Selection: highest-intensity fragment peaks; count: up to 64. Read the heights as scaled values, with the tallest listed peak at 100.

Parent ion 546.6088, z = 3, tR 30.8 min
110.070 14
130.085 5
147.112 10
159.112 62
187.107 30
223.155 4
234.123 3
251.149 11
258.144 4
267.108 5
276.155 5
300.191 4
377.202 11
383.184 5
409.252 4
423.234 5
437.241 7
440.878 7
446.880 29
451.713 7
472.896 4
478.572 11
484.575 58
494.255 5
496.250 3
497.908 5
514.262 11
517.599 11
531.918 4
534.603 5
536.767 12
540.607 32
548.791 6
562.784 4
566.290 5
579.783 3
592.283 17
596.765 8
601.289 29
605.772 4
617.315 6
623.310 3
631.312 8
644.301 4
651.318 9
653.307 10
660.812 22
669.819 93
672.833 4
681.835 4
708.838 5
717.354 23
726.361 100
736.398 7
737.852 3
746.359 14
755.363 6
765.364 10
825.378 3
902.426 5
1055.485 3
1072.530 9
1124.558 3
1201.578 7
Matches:
1. SVLHEGLHNHHTEK (confident)
Mods: none | Elemental formula: C70H108N24O22 | Calculated mass: 1636.8070 Da | Mass error: -1.5 ppm | Intensity explained: 87% | Bond coverage: 13 of 13 | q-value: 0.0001 | Termini: one end was not made by the enzyme | Order not shown by the fragments: none
Annotated peaks: 147.112 y1 | 276.155 y2 | 377.202 y3 | 514.262 y4 | 651.318 y5 | 765.364 y6 | 383.184 y6++ | 902.426 y7 | 451.713 y7++ | 1072.530 y9 | 536.767 y9++ | 1201.578 y10 | 601.289 y10++ | 669.819 y11++ | 446.880 y11+++ | 726.361 y12++ | 484.575 y12+++ | 517.599 y13+++ | 187.107 b2 | 300.191 b3 | 566.290 b5 | 623.310 b6 | 736.398 b7 | 494.255 b9++ | 1124.558 b10 | 562.784 b10++ | 631.312 b11++ | 681.835 b12++ | 746.359 b13++ | 130.085 y1-NH3 | 258.144 y2-H2O | 496.250 y4-H2O | 592.283 y10-H2O++ | 660.812 y11-H2O++ | 717.354 y12-H2O++ | 672.833 b12-H2O++ | 737.852 b13-NH3++ | 159.112 a2 | 540.607 parent-H2O+++ | 223.155 internal-LH-CO | 251.149 internal-LH | 267.108 internal-HE | 110.070 imm H

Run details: The sample was digested using trypsin. Note that the instrument was LTQ Orbitrap Elite.